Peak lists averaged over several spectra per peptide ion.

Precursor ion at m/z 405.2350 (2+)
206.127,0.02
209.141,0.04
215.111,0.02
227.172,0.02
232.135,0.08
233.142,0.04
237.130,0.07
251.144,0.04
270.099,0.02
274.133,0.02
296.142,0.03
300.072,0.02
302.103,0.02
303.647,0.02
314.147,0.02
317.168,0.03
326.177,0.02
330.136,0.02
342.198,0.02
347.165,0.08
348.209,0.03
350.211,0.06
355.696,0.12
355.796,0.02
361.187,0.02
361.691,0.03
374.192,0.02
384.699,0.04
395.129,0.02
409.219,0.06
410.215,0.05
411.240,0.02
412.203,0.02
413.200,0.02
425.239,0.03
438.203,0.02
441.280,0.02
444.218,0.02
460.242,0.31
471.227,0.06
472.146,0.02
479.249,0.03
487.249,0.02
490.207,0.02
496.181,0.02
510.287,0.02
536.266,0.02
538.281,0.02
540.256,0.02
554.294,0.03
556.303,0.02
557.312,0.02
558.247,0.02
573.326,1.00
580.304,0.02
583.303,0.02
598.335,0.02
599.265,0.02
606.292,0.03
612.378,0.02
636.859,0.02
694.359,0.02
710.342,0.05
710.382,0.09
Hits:
- VHLIDGR (0.98)
Chemical formula: C35H60N12O10
Explained intensity: 61%
Backbone bonds with an ion: 5 of 6
Peaks accounted for: 573.326: y5; 460.242: y4; 355.696: y6(2+); 710.382: y6; 347.165: y3; 232.135: y2; 237.130: b2; 350.211: b3; 251.144: internal HL; 479.249: internal HLID; 330.136: y3-17; 342.198: internal LID; 215.111: y2-17; 556.303: y5-17; 227.172: internal LI

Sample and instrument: The biological source of the sample is Zea mays. Dissociation method: CID.